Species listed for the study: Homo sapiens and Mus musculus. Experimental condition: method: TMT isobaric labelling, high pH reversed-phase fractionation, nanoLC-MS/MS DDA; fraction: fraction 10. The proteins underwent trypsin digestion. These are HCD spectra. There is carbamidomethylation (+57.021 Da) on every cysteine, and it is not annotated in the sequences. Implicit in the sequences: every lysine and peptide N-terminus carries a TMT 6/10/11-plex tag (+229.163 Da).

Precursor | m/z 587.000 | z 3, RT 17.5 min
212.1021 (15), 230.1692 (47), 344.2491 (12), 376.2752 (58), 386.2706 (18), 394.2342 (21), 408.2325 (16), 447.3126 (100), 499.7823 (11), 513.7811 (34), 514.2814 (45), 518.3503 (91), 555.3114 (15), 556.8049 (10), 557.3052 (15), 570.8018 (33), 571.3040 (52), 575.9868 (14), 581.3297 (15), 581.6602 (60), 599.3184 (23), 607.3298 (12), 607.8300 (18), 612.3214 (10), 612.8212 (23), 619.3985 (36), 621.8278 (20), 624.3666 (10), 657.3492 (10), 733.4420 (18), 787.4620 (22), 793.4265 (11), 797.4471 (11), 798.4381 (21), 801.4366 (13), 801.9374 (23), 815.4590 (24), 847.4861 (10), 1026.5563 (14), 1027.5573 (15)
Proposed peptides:
1. RPSASSPNNTAAK, 99%
Theoretical neutral mass: 1757.9790 Da; Bonds covered: 8 of 12; Species: Mus musculus
What each peak is:
mz,ion
376.2752,y1
447.3126,y2
518.3503,y3
619.3985,y4
733.4420,y5
847.4861,y6
386.2706,b1
815.4590,b6
408.2325,b6++
1026.5563,b8
513.7811,b8++
570.8018,b9++
624.3666,b4-NH3
797.4471,b6-H2O
798.4381,b6-NH3
612.3214,b10-H2O++
787.4620,a6
581.3297,precursor-NH3+++
212.1021,PN internal
230.1692,cleaved tag
1027.5573,b8 M+1